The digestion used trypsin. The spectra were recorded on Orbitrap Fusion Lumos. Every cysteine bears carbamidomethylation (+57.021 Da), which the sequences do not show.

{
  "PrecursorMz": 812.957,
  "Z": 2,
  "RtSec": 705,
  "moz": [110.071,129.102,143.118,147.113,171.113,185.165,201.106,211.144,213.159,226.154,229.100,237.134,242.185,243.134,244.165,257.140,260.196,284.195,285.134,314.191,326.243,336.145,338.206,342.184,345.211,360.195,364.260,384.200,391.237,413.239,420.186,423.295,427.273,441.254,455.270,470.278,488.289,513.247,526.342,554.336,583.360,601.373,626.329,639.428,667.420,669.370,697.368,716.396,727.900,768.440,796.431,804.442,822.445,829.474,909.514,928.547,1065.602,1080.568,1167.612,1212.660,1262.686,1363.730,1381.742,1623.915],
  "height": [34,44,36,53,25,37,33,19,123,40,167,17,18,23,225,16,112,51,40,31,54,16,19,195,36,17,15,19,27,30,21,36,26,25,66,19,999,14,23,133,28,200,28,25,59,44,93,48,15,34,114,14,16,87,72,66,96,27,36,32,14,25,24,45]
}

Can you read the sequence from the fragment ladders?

The precursor is at m/z 812.957, its charge is 2+, and its neutral mass is 1623.899 Da.

Reading from the C-terminal end, the y series starts at water plus a proton (19.018):
y1 147.113: +128.095 = K
y2 244.165: +97.052 = P
y3 345.211: +101.046 = T
y 716.396: +371.185 = a stretch that the mass alone does not identify
y 829.474: +113.078 = L/I
y 928.547: +99.073 = V
y 1065.602: +137.055 = H
y 1212.660: +147.058 = F
Delta (MH+ - last y): 412.25 = a stretch that the mass alone does not identify

In the b series, reading runs from the N-terminus and begins at a proton (1.007):
b2 171.113: +170.106 = possibly A + V, or G + L/I (order not shown)
b3 284.195: +113.082 = L/I
b4 413.239: +129.044 = E
b6 697.368: +284.129 = possibly F + H (order not shown)
b7 796.431: +99.063 = V
b8 909.514: +113.083 = L/I
b10 1080.568: +171.054 = possibly G + N (order not shown)
b11 1167.612: +87.044 = S
b13 1381.742: +214.130 = possibly L/I + T (order not shown)
Spacing between the final b ion and MH+ minus water: 225.15 = possibly K + P (order not shown)

From b 1167.612, y 345.211 and the neutral mass: 113.09 = L/I

That gives [170.106 Da]LEFHVL[171.054 Da]SLTPK; these steps do not settle the rest. Leu and Ile weigh the same, so both are written L.

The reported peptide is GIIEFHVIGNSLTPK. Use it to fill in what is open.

170.106 = GI (calculated 170.106)
171.054 = GN (calculated 171.064)
Whole peptide: calculated 1623.898 Da, measured 1623.899.

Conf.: almost certain
Peak annotations: 110.071 [immonium H]; 129.102 [y1-H2O]; 143.118 [a2]; 147.113 [y1]; 171.113 [b2]; 226.154 [y2-H2O]; 244.165 [y2]; 284.195 [b3]; 345.211 [y3]; 384.200 [FHV internal]; 413.239 [b4]; 513.247 [EFHV internal]; 669.370 [a6]; 697.368 [b6]; 716.396 [y7]; 727.900 [y13^2]; 768.440 [a7]; 796.431 [b7]; 804.442 [precursor-NH3^2]; 829.474 [y8]; 909.514 [b8]; 928.547 [y9]; 1065.602 [y10]; 1080.568 [b10]; 1167.612 [b11]; 1212.660 [y11]; 1262.686 [b12-H2O]; 1363.730 [b13-H2O]; 1381.742 [b13]